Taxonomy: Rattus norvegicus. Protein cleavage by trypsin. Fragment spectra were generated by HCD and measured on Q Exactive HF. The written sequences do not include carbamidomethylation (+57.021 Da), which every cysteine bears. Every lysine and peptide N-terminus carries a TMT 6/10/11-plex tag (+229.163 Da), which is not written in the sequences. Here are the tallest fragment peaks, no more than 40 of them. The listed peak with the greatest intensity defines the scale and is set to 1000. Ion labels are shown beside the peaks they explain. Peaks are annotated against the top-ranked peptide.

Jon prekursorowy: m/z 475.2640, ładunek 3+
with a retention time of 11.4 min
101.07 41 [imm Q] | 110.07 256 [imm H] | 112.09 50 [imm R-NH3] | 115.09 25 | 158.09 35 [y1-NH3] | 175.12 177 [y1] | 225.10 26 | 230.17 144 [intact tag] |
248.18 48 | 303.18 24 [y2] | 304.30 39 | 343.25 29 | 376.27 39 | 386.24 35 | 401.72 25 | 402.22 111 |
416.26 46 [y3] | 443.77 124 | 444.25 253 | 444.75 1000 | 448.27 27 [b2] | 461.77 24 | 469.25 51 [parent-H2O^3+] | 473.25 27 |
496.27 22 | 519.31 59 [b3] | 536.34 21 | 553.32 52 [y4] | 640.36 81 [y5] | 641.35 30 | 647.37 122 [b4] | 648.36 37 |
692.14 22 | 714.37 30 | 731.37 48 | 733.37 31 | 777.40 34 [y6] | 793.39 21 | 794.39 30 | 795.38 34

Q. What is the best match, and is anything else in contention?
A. AFAQHSHLQR
Estimated probability: 0.99

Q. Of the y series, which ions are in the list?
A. y1, y2, y3, y4, y5 and y6.